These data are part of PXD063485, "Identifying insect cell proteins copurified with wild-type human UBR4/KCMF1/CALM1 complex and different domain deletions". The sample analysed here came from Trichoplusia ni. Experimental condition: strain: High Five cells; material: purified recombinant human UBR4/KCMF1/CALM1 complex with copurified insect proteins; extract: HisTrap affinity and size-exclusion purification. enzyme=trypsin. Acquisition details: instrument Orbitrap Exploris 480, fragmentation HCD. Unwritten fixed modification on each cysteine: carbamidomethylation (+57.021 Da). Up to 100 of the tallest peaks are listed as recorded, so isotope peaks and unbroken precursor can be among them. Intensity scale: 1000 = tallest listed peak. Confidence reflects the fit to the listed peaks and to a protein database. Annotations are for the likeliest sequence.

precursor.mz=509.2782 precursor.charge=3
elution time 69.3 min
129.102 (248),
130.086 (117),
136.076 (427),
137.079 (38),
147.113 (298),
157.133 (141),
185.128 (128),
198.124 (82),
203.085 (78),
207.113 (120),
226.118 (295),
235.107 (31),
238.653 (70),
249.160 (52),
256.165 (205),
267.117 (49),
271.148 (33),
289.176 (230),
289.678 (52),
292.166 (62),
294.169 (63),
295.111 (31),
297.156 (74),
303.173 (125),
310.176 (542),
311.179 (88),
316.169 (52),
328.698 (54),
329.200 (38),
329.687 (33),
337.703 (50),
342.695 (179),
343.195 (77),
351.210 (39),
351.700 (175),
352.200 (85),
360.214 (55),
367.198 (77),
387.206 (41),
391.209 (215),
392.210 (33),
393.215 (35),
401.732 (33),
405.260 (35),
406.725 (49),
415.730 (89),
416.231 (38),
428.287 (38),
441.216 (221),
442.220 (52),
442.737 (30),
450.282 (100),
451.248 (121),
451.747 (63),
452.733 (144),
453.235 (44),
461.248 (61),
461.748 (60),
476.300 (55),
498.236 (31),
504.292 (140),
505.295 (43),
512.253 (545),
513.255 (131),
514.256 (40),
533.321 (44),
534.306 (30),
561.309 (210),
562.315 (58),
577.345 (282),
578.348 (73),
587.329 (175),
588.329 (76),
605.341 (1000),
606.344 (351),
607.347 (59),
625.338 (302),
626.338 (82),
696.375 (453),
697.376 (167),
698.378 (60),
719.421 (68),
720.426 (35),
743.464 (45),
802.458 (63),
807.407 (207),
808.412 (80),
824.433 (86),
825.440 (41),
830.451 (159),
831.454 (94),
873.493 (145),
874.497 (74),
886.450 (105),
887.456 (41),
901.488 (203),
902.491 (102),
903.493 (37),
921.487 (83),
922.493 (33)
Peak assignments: y1 +K = 147.113, y2 +Y = 310.176, y3 +M = 441.216, y4 +A = 512.253, y5 +I = 625.338, y6 +A = 696.375, y7 +Q = 824.433, y8 +P = 921.487, y8 2+ = 461.248, b2 +AY = 235.107, b3 +R = 391.209, b4 +L = 504.292, b5 +T = 605.341, b5 2+ = 303.173, b6 2+ +P = 351.700, b7 +Q = 830.451, b7 2+ = 415.730, b8 +A = 901.488, b8 2+ = 451.248, y1-H2O = 129.102, y1-NH3 = 130.086, y2-H2O = 292.166, y7-NH3 = 807.407, y8-NH3 2+ = 452.733, b5-H2O = 587.329, b5-H2O 2+ = 294.169, b6-H2O 2+ = 342.695, b7-H2O 2+ = 406.725, b8-NH3 2+ = 442.737, b10-H2O 2+ = 534.306, a2 = 207.113, a4 = 476.300, a5 = 577.345, a7 = 802.458, a8 = 873.493, int. AI-CO = 157.133, int. AI = 185.128, int. PQ-CO = 198.124, int. AM = 203.085, int. PQ = 226.118, int. AIA = 256.165, int. MY-CO = 267.117, int. MY = 295.111, int. PQA = 297.156, int. IAM = 316.169, int. AIAM = 387.206, imm(Y) = 136.076, imm(Y) 13C = 137.079, y2 13C = 311.179, b6-H2O 2+ 13C = 343.195, b6 2+ 13C = 352.200, b3 13C = 392.210, b7 2+ 13C = 416.231, y3 13C = 442.220, b8 2+ 13C = 451.747, y8-NH3 2+ 13C = 453.235, y8 2+ 13C = 461.748, b4 13C = 505.295, y4 13C = 513.255, y4 13C2 = 514.256, a5 13C = 578.348, b5-H2O 13C = 588.329, b5 13C = 606.344, b5 13C2 = 607.347, y5 13C = 626.338, y6 13C = 697.376, y6 13C2 = 698.378, y7-NH3 13C = 808.412, y7 13C = 825.440, b7 13C = 831.454, a8 13C = 874.497, b8 13C = 902.491, b8 13C2 = 903.493, y8 13C = 922.493
Putative IDs:
#1 AYRLTPQAIAMYK (99%)
Modified residues: none
Chemical formula: C70H112N18O18S
Precursor error: +0.3 ppm
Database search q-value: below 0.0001
Protein match: Eukaryotic translation initiation factor 3 subunit H (LOC113501042, A0A7E5WAY5)
Taxon: Trichoplusia ni